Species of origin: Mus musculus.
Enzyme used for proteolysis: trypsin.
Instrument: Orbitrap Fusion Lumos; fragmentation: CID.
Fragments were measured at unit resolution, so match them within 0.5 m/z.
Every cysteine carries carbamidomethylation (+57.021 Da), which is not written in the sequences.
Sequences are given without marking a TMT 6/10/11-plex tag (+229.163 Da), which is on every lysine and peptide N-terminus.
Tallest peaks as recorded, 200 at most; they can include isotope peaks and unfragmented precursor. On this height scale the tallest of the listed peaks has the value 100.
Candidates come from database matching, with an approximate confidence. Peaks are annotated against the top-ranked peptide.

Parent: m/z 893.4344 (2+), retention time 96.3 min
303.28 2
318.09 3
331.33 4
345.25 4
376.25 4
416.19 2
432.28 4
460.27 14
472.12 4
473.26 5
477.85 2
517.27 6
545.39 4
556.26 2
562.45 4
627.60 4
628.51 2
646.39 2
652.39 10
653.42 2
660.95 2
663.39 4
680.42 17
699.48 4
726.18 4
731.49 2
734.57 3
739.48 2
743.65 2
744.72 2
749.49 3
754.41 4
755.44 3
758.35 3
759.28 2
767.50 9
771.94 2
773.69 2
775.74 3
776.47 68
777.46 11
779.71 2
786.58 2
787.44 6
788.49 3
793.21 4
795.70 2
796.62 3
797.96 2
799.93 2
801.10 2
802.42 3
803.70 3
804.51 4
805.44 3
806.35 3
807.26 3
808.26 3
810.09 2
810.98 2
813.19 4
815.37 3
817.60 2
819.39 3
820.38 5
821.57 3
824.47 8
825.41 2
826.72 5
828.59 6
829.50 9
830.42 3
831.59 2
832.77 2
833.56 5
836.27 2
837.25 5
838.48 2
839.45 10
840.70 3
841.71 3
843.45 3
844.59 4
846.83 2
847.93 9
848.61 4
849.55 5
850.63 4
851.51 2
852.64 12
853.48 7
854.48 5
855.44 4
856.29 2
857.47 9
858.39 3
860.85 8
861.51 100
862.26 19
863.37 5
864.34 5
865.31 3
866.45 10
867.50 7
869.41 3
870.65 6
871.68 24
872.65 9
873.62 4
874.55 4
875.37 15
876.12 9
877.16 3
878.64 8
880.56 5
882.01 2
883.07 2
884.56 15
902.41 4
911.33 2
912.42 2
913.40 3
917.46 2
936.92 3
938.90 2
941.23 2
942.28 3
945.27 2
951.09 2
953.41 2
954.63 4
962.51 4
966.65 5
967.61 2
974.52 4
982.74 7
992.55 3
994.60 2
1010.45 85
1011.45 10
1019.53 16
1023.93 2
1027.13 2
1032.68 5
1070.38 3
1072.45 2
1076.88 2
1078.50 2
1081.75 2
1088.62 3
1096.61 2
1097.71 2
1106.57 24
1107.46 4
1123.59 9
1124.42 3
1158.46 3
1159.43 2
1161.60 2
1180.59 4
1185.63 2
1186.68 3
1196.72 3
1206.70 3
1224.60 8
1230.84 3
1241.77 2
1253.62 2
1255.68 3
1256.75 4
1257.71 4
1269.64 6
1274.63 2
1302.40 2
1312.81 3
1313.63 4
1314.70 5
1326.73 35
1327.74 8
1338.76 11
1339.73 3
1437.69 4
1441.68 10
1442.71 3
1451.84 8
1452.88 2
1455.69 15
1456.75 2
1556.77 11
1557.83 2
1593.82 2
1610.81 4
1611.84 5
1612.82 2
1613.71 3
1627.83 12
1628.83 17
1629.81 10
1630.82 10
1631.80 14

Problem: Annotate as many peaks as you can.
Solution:
663.39 → y5
776.47 → y6 +I
962.51 → y8 +AD
1019.53 → y9 +G
1106.57 → y10 +S
1269.64 → y11 +Y
1326.73 → y12 +G
1455.69 → y13 +E
331.33 → b1 +T
460.27 → b2 +E
517.27 → b3 +G
680.42 → b4 +Y
767.50 → b5 +S
824.47 → b6 +G
1010.45 → b8 +AD
1123.59 → b9 +I
1224.60 → b10 +T
1338.76 → b11 +N
1451.84 → b12 +I
1611.84 → b13 +C
646.39 → y5-NH3
1437.69 → y13-H2O
749.49 → b5-H2O
1593.82 → b13-H2O
303.28 → a1
432.28 → a2
652.39 → a4
884.56 → prec-H2O^2
777.46 → y6 M+1
825.41 → b6 M+1
1011.45 → b8 M+1
1107.46 → y10 M+1
1124.42 → b9 M+1
1327.74 → y12 M+1
1339.73 → b11 M+1
1452.88 → b12 M+1
1456.75 → y13 M+1
1612.82 → b13 M+1

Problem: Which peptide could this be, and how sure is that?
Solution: TEGYSGADITNICR (99%)

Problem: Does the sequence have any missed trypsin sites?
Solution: No, none.

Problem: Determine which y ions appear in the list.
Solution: y5, y6, y8, y9, y10, y11, y12 and y13.